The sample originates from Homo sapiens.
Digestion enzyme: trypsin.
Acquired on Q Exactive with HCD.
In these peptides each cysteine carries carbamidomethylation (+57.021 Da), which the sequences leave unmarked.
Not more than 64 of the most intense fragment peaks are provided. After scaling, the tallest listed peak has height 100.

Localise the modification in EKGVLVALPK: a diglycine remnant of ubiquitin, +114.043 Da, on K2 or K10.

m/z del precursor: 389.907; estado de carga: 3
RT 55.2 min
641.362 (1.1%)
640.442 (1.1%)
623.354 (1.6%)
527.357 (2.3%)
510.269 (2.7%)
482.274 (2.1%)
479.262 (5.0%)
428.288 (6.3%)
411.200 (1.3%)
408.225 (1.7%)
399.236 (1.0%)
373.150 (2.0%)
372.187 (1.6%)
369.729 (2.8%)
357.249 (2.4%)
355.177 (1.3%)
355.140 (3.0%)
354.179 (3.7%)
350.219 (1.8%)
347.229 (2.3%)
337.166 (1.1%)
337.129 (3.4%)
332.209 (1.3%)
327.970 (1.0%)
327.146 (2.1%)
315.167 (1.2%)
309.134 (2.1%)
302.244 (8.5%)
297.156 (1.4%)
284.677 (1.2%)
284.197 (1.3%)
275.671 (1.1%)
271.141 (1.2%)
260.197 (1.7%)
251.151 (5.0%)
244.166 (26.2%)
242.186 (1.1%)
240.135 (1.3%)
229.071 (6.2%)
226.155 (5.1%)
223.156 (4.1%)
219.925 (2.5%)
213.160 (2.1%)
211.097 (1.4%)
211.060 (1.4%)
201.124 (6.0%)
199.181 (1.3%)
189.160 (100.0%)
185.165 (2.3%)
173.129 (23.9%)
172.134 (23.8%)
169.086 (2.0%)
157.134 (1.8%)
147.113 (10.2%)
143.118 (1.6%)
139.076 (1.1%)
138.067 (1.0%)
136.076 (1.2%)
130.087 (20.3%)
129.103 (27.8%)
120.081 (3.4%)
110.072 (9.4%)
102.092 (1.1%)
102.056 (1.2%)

Site: K2. Peptide: EK(gg)GVLVALPK. The evidence from y1 at 147.113, y2 at 244.166 and y4 at 428.288 fits K2 and not K10.

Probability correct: 99%
Fragment annotation:
m/z 102.056: a1
m/z 129.103: y1-H2O
m/z 130.087: y1-NH3
m/z 147.113: y1
m/z 226.155: y2-H2O
m/z 244.166: y2
m/z 284.197: int LVA
m/z 354.179: b2-H2O
m/z 357.249: y3
m/z 372.187: b2
m/z 399.236: int K(gg)GV
m/z 411.200: b3-H2O
m/z 428.288: y4
m/z 510.269: b4-H2O
m/z 527.357: y5
m/z 623.354: b5-H2O
m/z 640.442: y6
m/z 641.362: b5